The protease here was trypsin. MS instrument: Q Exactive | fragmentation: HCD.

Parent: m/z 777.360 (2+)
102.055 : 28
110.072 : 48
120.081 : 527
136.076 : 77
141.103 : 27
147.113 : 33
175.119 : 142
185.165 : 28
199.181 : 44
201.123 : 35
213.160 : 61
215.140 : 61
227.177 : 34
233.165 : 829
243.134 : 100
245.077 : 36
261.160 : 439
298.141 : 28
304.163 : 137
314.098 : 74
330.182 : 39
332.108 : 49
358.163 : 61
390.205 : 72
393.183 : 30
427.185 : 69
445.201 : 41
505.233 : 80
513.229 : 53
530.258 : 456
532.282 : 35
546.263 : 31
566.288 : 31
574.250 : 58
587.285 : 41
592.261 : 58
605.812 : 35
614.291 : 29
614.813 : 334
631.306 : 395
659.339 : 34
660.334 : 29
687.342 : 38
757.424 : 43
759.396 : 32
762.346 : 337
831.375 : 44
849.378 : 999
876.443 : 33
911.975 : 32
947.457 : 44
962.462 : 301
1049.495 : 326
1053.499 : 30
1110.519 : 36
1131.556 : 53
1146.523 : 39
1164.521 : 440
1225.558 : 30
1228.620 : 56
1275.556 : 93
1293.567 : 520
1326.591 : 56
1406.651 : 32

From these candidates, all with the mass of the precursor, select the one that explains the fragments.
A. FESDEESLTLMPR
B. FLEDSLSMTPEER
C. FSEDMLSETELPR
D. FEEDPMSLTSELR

B, that is, FLEDSLSMTPEER. Looking at matched b and y ions, we get 2 for A, 15 for B, 2 for C and 2 for D.

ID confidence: firm, 99%
Peaks accounted for: 849.38: y(7); 233.17: a(2); 120.08: Imm-F; 1293.57: y(11); 530.26: y(4); 1164.52: y(10); 261.16: b(2); 631.31: y(5); 762.35: y(6); 1049.50: y(9); 962.46: y(8); 175.12: y(1); 304.16: y(2); 243.13: internal LE; 1275.56: y(11)-H2O; 505.23: b(4); 314.10: internal EDS-H2O; 390.21: b(3); 358.16: internal LED; 215.14: internal LE-CO; 592.26: b(5); 574.25: b(5)-H2O; 513.23: y(4)-NH3; 332.11: internal EDS; 831.38: y(7)-H2O; 687.34: b(6)-H2O; 245.08: internal ED; 201.12: internal SL; 1406.65: y(12); 102.06: Imm-E